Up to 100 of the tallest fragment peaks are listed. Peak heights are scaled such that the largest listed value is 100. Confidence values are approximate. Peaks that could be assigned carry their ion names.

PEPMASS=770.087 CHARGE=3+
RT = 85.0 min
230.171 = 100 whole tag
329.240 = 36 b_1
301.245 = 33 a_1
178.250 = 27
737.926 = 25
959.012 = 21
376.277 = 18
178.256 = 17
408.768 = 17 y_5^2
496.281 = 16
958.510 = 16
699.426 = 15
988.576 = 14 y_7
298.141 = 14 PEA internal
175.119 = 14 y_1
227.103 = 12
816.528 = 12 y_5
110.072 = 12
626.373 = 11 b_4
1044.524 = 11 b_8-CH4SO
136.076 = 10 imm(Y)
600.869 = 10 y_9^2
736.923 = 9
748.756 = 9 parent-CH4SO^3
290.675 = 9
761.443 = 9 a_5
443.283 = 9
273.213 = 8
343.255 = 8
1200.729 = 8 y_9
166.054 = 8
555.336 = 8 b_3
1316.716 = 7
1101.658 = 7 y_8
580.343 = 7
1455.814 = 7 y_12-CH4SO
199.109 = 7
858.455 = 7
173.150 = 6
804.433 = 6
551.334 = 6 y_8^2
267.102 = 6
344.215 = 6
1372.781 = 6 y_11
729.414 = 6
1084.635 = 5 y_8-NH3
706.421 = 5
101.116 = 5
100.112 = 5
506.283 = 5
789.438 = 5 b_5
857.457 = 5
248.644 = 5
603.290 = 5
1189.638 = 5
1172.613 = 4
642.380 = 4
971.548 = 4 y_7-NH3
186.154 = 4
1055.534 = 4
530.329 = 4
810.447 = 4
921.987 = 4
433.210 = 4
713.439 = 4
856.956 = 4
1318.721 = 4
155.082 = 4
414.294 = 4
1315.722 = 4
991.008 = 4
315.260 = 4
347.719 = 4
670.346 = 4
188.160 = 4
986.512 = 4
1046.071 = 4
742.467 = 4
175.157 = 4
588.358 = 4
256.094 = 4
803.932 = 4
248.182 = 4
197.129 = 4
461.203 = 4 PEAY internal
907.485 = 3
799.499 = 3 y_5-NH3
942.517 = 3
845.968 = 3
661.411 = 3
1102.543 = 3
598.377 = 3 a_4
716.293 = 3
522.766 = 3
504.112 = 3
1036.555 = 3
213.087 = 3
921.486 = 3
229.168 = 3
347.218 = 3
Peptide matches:
- (tmt)-VPEAYM(ox)GDVIGDINGK(tmt)R, very high
PTMs: a TMT 6/10/11-plex tag on the N-terminus, oxidation on M6 and a TMT 6/10/11-plex tag on K16; Formula: C95[13C]8H168N24[15N]2O31S; Explained intensity: 43%; From protein: Elongation factor G (Dhaf_2972, B8FYS2); Species: Desulfitobacterium hafniense

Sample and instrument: Sample origin: Desulfitobacterium hafniense DCB-2. Sample conditions: strain: DCB-2; material: cells; extract: OFF-Gel peptide fraction; fraction: 02. The proteins had been digested by trypsin. Data were collected with HCD fragmentation on Orbitrap Fusion Lumos.